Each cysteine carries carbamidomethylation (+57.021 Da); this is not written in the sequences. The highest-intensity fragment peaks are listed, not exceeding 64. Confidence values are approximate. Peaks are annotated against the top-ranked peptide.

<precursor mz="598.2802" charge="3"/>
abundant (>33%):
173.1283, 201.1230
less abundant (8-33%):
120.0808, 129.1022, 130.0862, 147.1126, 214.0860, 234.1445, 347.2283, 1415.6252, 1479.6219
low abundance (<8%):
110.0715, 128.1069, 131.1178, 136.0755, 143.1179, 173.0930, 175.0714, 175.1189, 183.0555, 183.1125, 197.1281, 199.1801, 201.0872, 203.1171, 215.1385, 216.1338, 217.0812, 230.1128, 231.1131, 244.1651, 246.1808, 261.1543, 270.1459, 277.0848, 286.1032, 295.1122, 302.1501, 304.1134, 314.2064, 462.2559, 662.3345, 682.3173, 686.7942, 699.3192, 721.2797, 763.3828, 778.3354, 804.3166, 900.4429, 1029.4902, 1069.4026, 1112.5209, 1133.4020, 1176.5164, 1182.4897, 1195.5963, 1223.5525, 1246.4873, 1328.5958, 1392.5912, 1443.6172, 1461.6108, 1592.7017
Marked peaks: 147.1126 -> y1 +K | 234.1445 -> y2 +S | 347.2283 -> y3 +I | 462.2559 -> y4 +D | 662.3345 -> y6 +AE | 763.3828 -> y7 +T | 900.4429 -> y8 +H | 1029.4902 -> y9 +E | 1176.5164 -> y10 +M[Oxidation] | 1392.5912 -> y12 +SE | 1479.6219 -> y13 +S | 1592.7017 -> y14 +I | 201.1230 -> b2 +SL | 314.2064 -> b3 +I | 129.1022 -> y1-H2O | 130.0862 -> y1-NH3 | 216.1338 -> y2-H2O | 1112.5209 -> y10-CH4SO | 1328.5958 -> y12-CH4SO | 1415.6252 -> y13-CH4SO | 1461.6108 -> y13-H2O | 183.1125 -> b2-H2O | 173.1283 -> a2 | 173.0930 -> int. TA | 175.0714 -> int. SS | 201.0872 -> int. AE | 217.0812 -> int. SE | 277.0848 -> int. EM[Oxidation] | 286.1032 -> int. SSE-H2O | 304.1134 -> int. SSE | 110.0715 -> imm. H
Proposed sequence: SLISSEM[Oxidation]EHTAEDISK
Assignment confidence: confident
PTMs: oxidation on M7
Molecular formula: C73H121N19O31S
Calculated mass: 1791.8197 Da
Intensity explained: 75%
Bonds covered: 12 of 15

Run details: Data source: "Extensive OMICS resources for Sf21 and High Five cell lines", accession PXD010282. The study covers Spodoptera frugiperda and Trichoplusia ni. Experimental condition: strain: Sf21; material: cells; extract: tryptic peptides, high pH reversed-phase prefractionated; method: MaxQuant Andromeda peak list, HCD FTMS. The proteins were cleaved with trypsin. The peak lists were processed by MaxQuant, which moves fragments of known charge to their 1+ m/z.